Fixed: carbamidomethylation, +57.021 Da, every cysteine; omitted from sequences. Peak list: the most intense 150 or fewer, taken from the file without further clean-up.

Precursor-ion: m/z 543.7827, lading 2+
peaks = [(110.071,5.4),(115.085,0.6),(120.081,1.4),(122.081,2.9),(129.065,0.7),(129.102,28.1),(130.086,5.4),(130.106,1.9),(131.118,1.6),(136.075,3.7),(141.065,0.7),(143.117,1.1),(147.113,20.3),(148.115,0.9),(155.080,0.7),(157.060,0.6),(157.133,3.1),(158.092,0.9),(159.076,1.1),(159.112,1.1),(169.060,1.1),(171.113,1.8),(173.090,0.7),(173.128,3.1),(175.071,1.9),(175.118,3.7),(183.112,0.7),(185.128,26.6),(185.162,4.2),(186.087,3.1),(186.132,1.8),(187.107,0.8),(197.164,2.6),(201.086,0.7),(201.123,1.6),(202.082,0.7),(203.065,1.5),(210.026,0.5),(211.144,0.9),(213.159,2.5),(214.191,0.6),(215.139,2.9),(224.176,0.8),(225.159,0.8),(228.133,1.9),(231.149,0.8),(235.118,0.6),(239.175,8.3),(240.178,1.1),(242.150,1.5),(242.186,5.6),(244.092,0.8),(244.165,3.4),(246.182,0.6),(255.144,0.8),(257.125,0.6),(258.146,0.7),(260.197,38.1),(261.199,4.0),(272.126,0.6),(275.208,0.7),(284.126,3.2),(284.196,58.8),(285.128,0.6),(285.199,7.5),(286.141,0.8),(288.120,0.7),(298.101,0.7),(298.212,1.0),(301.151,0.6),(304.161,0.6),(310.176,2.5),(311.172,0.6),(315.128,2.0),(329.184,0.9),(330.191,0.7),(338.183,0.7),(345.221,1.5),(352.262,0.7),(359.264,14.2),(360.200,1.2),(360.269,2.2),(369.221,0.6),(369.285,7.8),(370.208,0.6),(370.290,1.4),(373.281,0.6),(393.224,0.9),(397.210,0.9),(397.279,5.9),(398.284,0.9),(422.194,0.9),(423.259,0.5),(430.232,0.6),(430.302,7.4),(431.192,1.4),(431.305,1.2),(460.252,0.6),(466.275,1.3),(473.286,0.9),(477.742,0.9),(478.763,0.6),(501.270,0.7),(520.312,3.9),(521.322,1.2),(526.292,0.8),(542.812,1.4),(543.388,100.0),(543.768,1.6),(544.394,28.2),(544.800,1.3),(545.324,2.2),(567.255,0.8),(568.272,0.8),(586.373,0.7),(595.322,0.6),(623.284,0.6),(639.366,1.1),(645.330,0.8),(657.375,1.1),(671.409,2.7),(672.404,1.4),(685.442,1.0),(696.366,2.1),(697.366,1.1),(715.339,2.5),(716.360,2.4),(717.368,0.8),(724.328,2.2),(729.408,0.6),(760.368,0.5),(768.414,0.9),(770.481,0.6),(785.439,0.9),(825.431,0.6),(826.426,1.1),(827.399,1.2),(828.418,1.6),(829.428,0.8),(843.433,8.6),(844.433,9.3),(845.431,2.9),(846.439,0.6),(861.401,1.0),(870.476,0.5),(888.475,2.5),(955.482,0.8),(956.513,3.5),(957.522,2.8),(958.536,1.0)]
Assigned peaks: 110.071 is immonium H | 129.102 is y1-H2O | 130.086 is y1-NH3 | 130.106 is y1-H2O+i | 136.075 is immonium Y | 147.113 is y1 | 148.115 is y1+i | 175.071 is a2 | 203.065 is b2 | 284.126 is b5^2 | 310.176 is y2 | 329.184 is y5^2 | 393.224 is y6^2 | 423.259 is y3 | 520.312 is y4 | 567.255 is b5 | 657.375 is y5 | 760.368 is b7-NH3 | 768.414 is y6-NH3 | 785.439 is y6
Suggested sequence: DSVQHPLYK 90%
Modifications: none
Molecular formula: C49H75N13O15
Share of listed intensity explained: 15%
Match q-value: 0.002
Measured neutral mass: 1085.551 Da
Stretches of unproven order: D1-S2

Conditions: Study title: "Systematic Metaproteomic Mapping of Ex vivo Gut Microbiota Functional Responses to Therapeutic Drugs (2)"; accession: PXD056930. Enzymatic digestion was performed using trypsin. Fragmentation by HCD; spectra measured on Orbitrap Exploris 480.